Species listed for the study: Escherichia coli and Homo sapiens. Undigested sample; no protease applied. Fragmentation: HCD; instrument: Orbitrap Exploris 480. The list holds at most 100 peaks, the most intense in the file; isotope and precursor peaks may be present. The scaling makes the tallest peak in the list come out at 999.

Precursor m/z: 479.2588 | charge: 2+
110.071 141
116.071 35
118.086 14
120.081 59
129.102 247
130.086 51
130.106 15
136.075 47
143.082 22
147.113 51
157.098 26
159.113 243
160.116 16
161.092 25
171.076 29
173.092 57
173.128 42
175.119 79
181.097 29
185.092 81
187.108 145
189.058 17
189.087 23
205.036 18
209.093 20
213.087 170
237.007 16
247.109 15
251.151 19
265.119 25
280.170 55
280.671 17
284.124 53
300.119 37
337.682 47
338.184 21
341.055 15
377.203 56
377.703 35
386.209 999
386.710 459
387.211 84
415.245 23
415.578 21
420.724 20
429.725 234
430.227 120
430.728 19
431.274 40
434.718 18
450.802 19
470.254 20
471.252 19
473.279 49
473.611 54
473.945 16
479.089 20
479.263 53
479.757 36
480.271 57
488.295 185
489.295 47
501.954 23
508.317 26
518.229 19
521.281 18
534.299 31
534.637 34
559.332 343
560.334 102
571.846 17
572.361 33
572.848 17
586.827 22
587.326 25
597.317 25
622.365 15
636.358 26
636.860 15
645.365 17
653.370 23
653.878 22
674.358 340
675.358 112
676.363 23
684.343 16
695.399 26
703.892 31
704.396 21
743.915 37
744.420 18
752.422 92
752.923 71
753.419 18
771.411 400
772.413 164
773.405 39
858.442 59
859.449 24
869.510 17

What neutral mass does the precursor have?
Using (m/z − 1.00728) × 2, the mass is 956.503 Da.

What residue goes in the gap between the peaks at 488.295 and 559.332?
The match is alanine (A): gap 71.037, residue mass 71.037.

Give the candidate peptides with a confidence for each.
  VSPDAGGAKR: 0.99

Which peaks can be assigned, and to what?
- int. SP-CO, 157.098
- a2, 159.113
- a2 13C, 160.116
- y1, 175.119
- int. SP, 185.092
- b2, 187.108
- int. PD, 213.087
- y6++, 280.170
- y6++ 13C, 280.671
- int. PDA, 284.124
- int. SPD, 300.119
- y7++, 337.682
- y7++ 13C, 338.184
- y8-H2O++, 377.203
- y8-H2O++ 13C, 377.703
- y8++, 386.209
- y8++ 13C, 386.710
- y8++ 13C2, 387.211
- y9-H2O++, 420.724
- y9++, 429.725
- y9++ 13C, 430.227
- y9++ 13C2, 430.728
- y4, 431.274
- parent-H2O++, 470.254
- parent++, 479.263
- y5, 488.295
- y5 13C, 489.295
- y6, 559.332
- y6 13C, 560.334
- y7, 674.358
- y7 13C, 675.358
- y7 13C2, 676.363
- y8, 771.411
- y8 13C, 772.413
- y9, 858.442
- y9 13C, 859.449

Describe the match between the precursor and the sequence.
Referenced to the computed m/z of 479.2592, the error is -0.9 ppm.

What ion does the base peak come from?
The ion at m/z 386.209 is y8++, corresponding to the last 8 residues (PDAGGAKR), charge 2+.

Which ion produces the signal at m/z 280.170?
The identity of the m/z 280.170 peak is y6++: the last 6 residues (AGGAKR), charge 2+.